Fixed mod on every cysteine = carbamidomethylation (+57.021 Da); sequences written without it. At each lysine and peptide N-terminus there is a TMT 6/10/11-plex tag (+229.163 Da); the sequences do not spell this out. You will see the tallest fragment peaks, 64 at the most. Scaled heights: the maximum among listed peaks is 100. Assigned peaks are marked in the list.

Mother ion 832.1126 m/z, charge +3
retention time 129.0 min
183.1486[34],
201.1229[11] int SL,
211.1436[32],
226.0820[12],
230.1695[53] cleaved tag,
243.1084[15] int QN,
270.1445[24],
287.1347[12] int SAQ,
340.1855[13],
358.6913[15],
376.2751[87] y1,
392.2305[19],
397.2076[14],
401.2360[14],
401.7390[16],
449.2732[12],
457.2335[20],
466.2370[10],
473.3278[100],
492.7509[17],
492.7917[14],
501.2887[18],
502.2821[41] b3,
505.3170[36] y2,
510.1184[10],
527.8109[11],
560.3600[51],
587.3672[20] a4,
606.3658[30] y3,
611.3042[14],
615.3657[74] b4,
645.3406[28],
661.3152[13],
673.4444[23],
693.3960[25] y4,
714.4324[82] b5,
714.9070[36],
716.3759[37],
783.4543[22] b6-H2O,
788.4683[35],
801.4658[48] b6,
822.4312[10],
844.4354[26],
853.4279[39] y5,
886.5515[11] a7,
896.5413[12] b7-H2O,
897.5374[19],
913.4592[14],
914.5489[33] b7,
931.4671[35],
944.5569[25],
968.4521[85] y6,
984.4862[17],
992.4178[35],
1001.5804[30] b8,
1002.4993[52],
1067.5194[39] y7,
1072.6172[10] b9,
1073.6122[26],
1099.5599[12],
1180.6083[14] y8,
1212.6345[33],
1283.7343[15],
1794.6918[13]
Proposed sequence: TGNLVSLSAQNLVDCSTEK, probability 99%
Formula: C99[13C]8H182N26[15N]2O37S
Calculated monoisotopic mass: 2493.3150 Da
Precursor error: +0.4 ppm
Bond coverage: 15 of 18
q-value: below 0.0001
Protein's organism: Felis catus
Precursor neutral mass: 2493.316 Da
Order taken from the database: T1-N3, Q10-N11
Another precursor seems to contribute: AAESGAQSAPLPLEGVDISPK, 3+, precursor 832.46. Ions: y2 473.3278, b3 501.2887, y3 560.3600, b5 645.3406, y4 673.4444, b6 716.3759, y5 788.4683, b7 844.4354, b8 931.4671, y7 944.5569, b9 1002.4993, b10 1099.5599, b11 1212.6345, y10 1283.7343

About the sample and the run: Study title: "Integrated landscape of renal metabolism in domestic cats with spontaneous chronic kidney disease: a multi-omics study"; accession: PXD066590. The biological material was derived from Felis catus. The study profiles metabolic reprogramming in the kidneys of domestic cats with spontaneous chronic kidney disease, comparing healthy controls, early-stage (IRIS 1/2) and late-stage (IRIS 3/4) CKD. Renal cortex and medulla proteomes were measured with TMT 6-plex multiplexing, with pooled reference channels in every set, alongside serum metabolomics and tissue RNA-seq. Sample details: material: kidney cortex. For digestion, trypsin was used. Mass spectrometer: Orbitrap Fusion Lumos.